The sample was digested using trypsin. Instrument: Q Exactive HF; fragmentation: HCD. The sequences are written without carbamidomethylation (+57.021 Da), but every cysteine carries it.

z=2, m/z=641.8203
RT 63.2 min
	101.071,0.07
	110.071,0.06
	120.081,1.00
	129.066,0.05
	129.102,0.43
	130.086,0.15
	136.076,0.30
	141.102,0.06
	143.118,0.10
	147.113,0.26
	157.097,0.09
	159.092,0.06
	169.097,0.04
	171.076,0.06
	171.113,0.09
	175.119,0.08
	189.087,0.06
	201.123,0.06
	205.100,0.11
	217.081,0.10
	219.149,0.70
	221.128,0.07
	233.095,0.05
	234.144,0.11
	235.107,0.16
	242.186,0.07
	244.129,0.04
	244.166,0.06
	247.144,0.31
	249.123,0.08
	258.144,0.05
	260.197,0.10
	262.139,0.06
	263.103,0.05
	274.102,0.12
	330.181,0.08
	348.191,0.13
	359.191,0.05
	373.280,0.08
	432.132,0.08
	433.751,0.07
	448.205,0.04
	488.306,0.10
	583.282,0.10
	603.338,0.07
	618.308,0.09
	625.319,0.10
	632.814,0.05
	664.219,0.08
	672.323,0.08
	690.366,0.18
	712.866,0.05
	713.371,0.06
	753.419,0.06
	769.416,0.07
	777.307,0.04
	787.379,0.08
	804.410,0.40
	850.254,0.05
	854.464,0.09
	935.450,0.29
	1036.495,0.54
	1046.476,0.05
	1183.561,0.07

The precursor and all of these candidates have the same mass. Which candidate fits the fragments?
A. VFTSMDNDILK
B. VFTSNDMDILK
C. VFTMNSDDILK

C, sequence VFTMNSDDILK.

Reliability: almost certain
Fragment assignments: Imm-F 120.081; y1-H2O 129.102; y1-NH3 130.086; y1 147.113; TM-CO internal 205.100; a2 219.149; FT-CO internal 221.128; TM internal 233.095; y2-H2O 242.186; b2 247.144; FT internal 249.123; y2 260.197; b3-H2O 330.181; b3 348.191; y3 373.280; NSDD internal 432.132; y4 488.306; y10-H2O++ 583.282; y5 603.338; precursor-H2O++ 632.814; y6 690.366; y7-NH3 787.379; y7 804.410; y8 935.450; y9 1036.495; y10 1183.561